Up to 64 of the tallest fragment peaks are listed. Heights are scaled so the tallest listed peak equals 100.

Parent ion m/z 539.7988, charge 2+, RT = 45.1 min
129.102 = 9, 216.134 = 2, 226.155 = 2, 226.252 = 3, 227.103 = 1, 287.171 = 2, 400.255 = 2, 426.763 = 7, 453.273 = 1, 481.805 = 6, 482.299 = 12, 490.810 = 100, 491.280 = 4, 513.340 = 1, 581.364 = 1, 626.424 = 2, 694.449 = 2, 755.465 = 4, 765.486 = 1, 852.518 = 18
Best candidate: KPEILLAS(ph)K (high, 99%)
PTMs: phosphorylation on S8 | Formula: C46H84N11O16P | Cleavages seen: 4 of 8 | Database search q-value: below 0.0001 | Residues whose order the peaks leave open: K1-P2, E3-L5, S8-K9
Annotated peaks:
- 129.102: y1-H2O
- 216.134: y2-H3PO4
- 226.155: b2
- 227.103: internal PE
- 287.171: y3-H3PO4
- 400.255: y4-H3PO4
- 426.763: y8-H3PO4^2
- 453.273: internal PEIL
- 490.810: prec-H3PO4^2
- 513.340: y5-H3PO4
- 581.364: b5
- 626.424: y6-H3PO4
- 694.449: b6
- 755.465: y7-H3PO4
- 765.486: b7
- 852.518: y8-H3PO4

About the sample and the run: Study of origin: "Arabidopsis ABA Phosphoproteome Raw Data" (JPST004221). The biological material was derived from Arabidopsis thaliana. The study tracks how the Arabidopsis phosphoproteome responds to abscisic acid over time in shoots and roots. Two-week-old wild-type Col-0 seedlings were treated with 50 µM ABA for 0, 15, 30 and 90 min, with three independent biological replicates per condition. Conditions of this sample: strain: Col-0; genotype: wild type; material: root; treatment: abscisic acid (ABA); dose: 50 µM; time: 0 min; extract: phosphopeptide enrichment (HAMMOC). The peptides come from proteins digested with trypsin. Mass spectrometer: Q Exactive. Fragmentation method: HCD.